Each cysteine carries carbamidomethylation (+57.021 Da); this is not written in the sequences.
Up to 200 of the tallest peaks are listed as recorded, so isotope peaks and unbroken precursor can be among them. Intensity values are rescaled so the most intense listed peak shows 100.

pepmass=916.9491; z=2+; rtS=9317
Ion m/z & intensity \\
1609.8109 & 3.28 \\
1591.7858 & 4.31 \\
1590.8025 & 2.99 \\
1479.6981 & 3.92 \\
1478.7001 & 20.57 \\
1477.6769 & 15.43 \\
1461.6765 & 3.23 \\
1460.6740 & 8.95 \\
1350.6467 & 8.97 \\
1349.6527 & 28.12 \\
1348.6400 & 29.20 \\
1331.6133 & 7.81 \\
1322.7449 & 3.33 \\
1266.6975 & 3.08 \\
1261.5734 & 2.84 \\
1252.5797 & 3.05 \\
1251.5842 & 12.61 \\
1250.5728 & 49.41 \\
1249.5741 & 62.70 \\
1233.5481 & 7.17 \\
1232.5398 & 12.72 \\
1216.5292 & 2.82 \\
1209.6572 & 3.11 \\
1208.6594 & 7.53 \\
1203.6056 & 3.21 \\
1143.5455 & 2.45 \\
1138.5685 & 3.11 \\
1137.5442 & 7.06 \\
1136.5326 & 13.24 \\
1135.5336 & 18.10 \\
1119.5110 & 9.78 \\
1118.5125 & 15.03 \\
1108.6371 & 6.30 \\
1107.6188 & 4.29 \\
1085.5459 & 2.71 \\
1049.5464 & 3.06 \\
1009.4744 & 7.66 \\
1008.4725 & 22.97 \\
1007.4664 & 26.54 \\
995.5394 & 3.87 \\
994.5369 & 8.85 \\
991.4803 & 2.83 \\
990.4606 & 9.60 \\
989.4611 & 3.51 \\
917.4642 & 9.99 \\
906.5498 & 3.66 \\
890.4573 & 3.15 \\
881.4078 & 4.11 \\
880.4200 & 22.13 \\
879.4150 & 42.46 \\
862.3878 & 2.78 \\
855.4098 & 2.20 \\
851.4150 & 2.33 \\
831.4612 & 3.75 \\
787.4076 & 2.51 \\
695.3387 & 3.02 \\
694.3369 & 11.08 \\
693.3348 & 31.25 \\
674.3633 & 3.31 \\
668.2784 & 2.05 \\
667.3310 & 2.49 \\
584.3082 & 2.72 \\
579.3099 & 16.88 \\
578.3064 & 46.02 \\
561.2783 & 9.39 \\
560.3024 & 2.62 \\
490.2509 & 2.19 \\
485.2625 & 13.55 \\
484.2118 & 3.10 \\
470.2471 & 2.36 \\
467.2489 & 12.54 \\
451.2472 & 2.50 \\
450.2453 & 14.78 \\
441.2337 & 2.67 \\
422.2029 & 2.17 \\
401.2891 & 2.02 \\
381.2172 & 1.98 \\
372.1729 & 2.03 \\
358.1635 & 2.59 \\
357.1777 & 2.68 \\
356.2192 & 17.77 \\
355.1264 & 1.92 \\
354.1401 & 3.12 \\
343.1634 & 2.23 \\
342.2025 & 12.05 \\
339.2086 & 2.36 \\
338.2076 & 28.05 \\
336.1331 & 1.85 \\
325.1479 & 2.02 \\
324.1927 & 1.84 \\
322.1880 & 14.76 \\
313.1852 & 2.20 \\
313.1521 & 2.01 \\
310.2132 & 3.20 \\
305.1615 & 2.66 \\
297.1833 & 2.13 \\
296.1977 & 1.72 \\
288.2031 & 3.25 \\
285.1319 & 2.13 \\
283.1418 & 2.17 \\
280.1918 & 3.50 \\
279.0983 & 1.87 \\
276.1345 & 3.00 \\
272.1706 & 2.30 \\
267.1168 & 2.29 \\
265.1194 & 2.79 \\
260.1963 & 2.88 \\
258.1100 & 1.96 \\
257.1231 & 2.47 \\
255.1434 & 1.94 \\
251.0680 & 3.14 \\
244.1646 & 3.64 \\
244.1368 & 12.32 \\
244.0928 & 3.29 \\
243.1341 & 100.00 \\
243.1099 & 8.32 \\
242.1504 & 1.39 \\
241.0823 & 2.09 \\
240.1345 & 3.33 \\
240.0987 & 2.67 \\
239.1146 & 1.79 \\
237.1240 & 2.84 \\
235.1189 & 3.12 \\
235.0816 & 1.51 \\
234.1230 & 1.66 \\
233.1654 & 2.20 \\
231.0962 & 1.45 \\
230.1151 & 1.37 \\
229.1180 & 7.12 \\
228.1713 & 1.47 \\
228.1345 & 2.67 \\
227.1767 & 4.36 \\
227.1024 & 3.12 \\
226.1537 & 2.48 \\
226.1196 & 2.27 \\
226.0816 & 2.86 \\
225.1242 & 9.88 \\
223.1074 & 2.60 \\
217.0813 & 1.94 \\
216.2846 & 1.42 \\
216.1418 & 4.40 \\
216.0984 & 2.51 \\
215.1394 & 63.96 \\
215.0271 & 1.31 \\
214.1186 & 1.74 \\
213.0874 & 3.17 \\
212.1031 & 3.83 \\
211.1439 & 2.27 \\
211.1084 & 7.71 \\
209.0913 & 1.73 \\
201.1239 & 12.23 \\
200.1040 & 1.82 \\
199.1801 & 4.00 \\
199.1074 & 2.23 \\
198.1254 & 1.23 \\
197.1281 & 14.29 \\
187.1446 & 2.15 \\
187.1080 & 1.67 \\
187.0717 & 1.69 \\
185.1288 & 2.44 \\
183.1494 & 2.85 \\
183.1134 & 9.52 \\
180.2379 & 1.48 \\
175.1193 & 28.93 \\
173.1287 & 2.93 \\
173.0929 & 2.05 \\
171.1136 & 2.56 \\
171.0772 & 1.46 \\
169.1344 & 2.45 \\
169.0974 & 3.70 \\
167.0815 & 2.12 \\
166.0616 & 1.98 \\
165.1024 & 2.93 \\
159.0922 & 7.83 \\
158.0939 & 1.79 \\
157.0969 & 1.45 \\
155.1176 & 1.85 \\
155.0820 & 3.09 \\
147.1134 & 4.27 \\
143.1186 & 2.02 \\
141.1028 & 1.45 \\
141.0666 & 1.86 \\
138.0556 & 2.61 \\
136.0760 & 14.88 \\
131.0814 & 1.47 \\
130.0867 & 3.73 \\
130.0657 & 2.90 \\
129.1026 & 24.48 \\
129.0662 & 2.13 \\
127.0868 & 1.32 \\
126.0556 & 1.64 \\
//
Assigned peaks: 175.1193 y1 | 322.1880 y2 | 450.2453 y3 | 578.3064 y4 | 693.3348 y5 | 879.4150 y6 | 1007.4664 y7 | 1135.5336 y8 | 1249.5741 y9 | 1348.6400 y10 | 1477.6769 y11 | 243.1341 b2 | 356.2192 b3 | 485.2625 b4 | 158.0939 y1-NH3 | 305.1615 y2-NH3 | 561.2783 y4-NH3 | 862.3878 y6-NH3 | 989.4611 y7-H2O | 1118.5125 y8-NH3 | 1232.5398 y9-NH3 | 1331.6133 y10-NH3 | 1460.6740 y11-NH3 | 225.1242 b2-H2O | 338.2076 b3-H2O | 467.2489 b4-H2O | 215.1394 a2 | 199.1801 int(LL-CO) | 201.1239 int(EV-CO) | 211.1084 int(EV-H2O) | 214.1186 int(VN) | 216.0984 int(DQ-CO) | 227.1767 int(LL) | 229.1180 int(EV) | 243.1099 int(NQ) | 244.0928 int(DQ) | 257.1231 int(QQ) | 276.1345 int(QF) | 324.1927 int(LEV-H2O) | 342.2025 int(LEV) | 343.1634 int(EVN) | 159.0922 immonium W | 216.1418 a2 M+1 | 244.1368 b2 M+1 | 339.2086 b3-H2O M+1 | 451.2472 y3 M+1 | 579.3099 y4 M+1 | 694.3369 y5 M+1 | 695.3387 y5 M+2 | 880.4200 y6 M+1 | 1008.4725 y7 M+1 | 1009.4744 y7 M+2 | 1119.5110 y8-NH3 M+1 | 1136.5326 y8 M+1 | 1137.5442 y8 M+2 | 1233.5481 y9-NH3 M+1 | 1250.5728 y9 M+1 | 1251.5842 y9 M+2 | 1252.5797 y9 M+3 | 1349.6527 y10 M+1 | 1350.6467 y10 M+2 | 1461.6765 y11-NH3 M+1
Proposed peptide: ELLEVNQQWDQQFR
ID confidence: confident, 99%
PTMs: none
Formula: C81H121N23O26
Precursor mass error: -0.9 ppm
Matched intensity: 70%
Bond coverage: 12 of 13
From protein: TNFAIP3-interacting protein 3 (TNIP3, Q96KP6)
Species: Homo sapiens
Neutral mass: 1831.884 Da
Residues whose order the peaks leave open: E1-L2

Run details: The sample was sourced from Homo sapiens. Sample details: material: colon mucosa biopsy (sigmoid); clinical group: ulcerative colitis (non-inflamed tissue); method: nanoLC C18, Q Exactive Plus, positive DDA, label-free. The digesting enzyme was trypsin. Precursor fragmentation: HCD.